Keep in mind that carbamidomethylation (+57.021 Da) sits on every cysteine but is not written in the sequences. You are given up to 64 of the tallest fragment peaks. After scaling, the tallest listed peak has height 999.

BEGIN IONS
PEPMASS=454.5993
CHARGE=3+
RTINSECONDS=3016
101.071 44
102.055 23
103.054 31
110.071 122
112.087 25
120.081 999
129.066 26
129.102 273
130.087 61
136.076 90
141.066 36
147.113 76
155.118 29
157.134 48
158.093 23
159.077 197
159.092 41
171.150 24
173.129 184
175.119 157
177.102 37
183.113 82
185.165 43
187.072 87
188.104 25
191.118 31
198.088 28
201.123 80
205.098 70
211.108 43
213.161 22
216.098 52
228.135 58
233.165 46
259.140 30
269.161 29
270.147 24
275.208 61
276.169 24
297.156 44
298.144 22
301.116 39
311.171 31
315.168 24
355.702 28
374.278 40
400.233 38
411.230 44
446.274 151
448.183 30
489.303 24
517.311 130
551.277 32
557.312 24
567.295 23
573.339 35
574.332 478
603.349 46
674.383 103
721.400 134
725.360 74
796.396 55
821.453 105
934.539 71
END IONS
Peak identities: 147.113: y1 +K, 275.208: y2 +K, 374.278: y3 +V, 489.303: y4 +D, 603.349: y5 +N, 674.383: y6 +A, 821.453: y7 +F, 411.230: y7 2+, 934.539: y8 +L, 517.311: y9 2+ +V, 228.135: b2 +LN, 129.102: y1-H2O, 130.087: y1-NH3, 211.108: b2-NH3, 311.171: b3-H2O, 297.156: NTV-H2O internal, 301.116: AND internal, 315.168: NTV internal, 448.183: FAND internal, 120.081: imm(F)
Rank 1: LNTVLFANDVKK
Estimated confidence: 0.99
Theoretical neutral mass: 1360.7715 Da
Matched intensity: 44%
Bonds covered: 10 of 11
From protein: FAD Malate-dehydrogenase (MDH-FAD) (BN1205_082260, B9QDS4)
Location: 445-456
Measured neutral mass: 1360.776 Da

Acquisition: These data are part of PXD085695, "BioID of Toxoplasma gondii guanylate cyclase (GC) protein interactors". Sample: Toxoplasma gondii RH. Sample conditions: strain: RH; material: tachyzoites (purified from human foreskin fibroblasts); treatment: biotin 160 µM; time: 18 h; medium: D10 medium on human foreskin fibroblasts; extract: streptavidin pull-down of biotinylated proteins, on-bead trypsin digest. The digesting enzyme was trypsin. Note that the instrument was Q Exactive.